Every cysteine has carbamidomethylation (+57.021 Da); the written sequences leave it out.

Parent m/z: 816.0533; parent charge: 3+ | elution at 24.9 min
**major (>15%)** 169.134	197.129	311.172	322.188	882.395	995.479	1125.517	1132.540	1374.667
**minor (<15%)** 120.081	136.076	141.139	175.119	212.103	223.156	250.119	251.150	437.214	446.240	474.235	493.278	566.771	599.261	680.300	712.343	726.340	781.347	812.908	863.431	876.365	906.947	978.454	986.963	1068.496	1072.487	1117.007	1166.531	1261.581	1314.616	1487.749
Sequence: (+26)-VANYCSTHLLEHITTNEDFR
Match probability: 0.85
Other candidates: anything else, probability 0.15
PTMs: an acetaldehyde adduct on the N-terminus
Theoretical neutral mass: 2445.1383 Da
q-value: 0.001
Species: Homo sapiens
Order taken from the database: V1-A2, N16-E17
Fragment assignments: y(1)+ = 175.119, y(2)+ = 322.188, y(3)+ = 437.214, y(5)+ = 680.300, y(6)+ = 781.347, y(7)+ = 882.395, y(8)+ = 995.479, y(9)+ = 1132.540, y(9)++ = 566.771, y(10)+ = 1261.581, y(11)+ = 1374.667, y(12)+ = 1487.749, y(13)++ = 812.908, y(14)++ = 863.431, y(15)++ = 906.947, y(16)++ = 986.963, y(17)++ = 1068.496, y(18)++ = 1125.517, b(2)+ = 197.129, b(3)+ = 311.172, b(4)+ = 474.235, b(9)+ = 1072.487, b(11)+ = 1314.616, b(12)++ = 726.340, y(8)-NH3+ = 978.454, y(18)-NH3++ = 1117.007, a(2)+ = 169.134, a(4)+ = 446.240, internal-HL-CO = 223.156, internal-HL = 251.150, internal-HLLE = 493.278, immonium F = 120.081, immonium Y = 136.076

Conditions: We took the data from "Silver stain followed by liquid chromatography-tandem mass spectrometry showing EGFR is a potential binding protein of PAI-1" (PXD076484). Sample species: Homo sapiens. Experimental condition: strain: Panc-1; material: pancreatic ductal adenocarcinoma cells; treatment: pull-down with bait Flag-PAI-1; extract: anti-Flag immunoprecipitate. Protease: trypsin. Spectra from Q Exactive Plus, fragmentation method HCD.